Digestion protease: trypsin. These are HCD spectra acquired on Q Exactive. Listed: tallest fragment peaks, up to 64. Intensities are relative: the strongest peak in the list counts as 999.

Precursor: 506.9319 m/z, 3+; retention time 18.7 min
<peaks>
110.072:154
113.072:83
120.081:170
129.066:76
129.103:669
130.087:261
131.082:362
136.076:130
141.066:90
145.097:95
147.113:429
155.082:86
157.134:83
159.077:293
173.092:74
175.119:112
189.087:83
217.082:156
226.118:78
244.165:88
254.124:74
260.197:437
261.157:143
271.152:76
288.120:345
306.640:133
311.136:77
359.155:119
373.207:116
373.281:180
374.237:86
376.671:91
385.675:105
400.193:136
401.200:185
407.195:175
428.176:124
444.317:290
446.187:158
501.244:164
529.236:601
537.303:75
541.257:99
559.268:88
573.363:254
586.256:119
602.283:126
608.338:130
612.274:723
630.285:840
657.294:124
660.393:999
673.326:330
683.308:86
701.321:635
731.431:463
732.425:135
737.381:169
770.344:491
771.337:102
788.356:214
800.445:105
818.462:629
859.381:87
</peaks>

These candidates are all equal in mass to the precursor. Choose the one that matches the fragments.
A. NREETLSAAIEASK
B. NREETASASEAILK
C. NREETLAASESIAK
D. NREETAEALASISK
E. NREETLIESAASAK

Answer: B
The b and y ion matches total 5 for A, 14 for B, 5 for C, 7 for D and 5 for E.

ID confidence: 99%
Explained peaks:
m/z 147.113: y1
m/z 260.197: y2
m/z 373.281: y3
m/z 444.317: y4
m/z 573.363: y5
m/z 660.393: y6
m/z 731.431: y7
m/z 818.462: y8
m/z 271.152: b2
m/z 400.193: b3
m/z 529.236: b4
m/z 630.285: b5
m/z 701.321: b6
m/z 788.356: b7
m/z 129.103: y1-H2O
m/z 130.087: y1-NH3
m/z 800.445: y8-H2O
m/z 254.124: b2-NH3
m/z 612.274: b5-H2O
m/z 306.640: b5-H2O++
m/z 683.308: b6-H2O
m/z 770.344: b7-H2O
m/z 385.675: b7-H2O++
m/z 501.244: a4
m/z 673.326: a6
m/z 131.082: int AS-CO
m/z 141.066: int AS-H2O
m/z 145.097: int TA-CO
m/z 155.082: int TA-H2O
m/z 159.077: int AS
m/z 173.092: int TA
m/z 189.087: int SE-CO
m/z 217.082: int SE
m/z 288.120: int ASE
m/z 359.155: int ASEA
m/z 401.200: int SEAI